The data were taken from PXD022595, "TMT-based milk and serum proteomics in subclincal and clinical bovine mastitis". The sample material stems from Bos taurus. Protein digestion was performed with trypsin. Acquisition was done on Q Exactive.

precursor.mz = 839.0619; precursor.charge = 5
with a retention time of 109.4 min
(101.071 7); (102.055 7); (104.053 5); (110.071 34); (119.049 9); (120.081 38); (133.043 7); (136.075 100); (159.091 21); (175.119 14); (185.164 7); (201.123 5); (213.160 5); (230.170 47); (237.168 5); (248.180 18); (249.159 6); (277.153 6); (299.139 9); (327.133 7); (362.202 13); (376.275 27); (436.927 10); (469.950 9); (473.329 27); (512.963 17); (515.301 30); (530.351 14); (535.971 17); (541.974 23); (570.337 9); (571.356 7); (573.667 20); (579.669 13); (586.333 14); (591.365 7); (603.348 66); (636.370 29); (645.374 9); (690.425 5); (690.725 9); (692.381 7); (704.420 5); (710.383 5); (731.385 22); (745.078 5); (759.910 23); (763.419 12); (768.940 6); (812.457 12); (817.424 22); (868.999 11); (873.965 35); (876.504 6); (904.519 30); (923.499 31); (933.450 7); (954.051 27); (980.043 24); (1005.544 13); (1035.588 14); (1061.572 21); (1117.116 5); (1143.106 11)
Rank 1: [TMT6plex]-VADAHLDK[TMT6plex]VESIAVYYLVLDVK[TMT6plex]ESDC[Carbamidomethyl]PVLSR
Estimated probability: 99%
Competing matches: none
Theoretical neutral mass: 4190.2906 Da
Order taken from the database: V1-D3, L6-K8, K22-E23, S24-D25, P27-S30
Fragment annotation: [(102.055, "immonium E"), (110.071, "immonium H"), (133.043, "immonium C(cam)"), (136.075, "immonium Y"), (175.119, "y1+"), (185.164, "LV-CO internal"), (201.123, "SI internal"), (213.160, "LV internal"), (230.170, "cleaved tag"), (249.159, "YL-CO internal"), (277.153, "YL internal"), (299.139, "YY-CO internal"), (327.133, "YY internal"), (362.202, "b5++"), (436.927, "b8+++"), (469.950, "b9+++"), (512.963, "b10+++"), (515.301, "b3+"), (541.974, "b11+++"), (571.356, "y5+"), (579.669, "b12+++"), (586.333, "b4+"), (603.348, "b13+++"), (636.370, "b14+++"), (690.725, "b15+++"), (704.420, "b9++"), (710.383, "y10++"), (731.385, "y6+"), (745.078, "b16+++"), (759.910, "y11++"), (768.940, "b10++"), (812.457, "b11++"), (817.424, "y12++"), (868.999, "b12++"), (873.965, "y13++"), (904.519, "b13++"), (923.499, "y14++"), (933.450, "y8+"), (954.051, "b14++"), (980.043, "y15++"), (1035.588, "b15++"), (1061.572, "y16++"), (1117.116, "b16++"), (1143.106, "y17++")]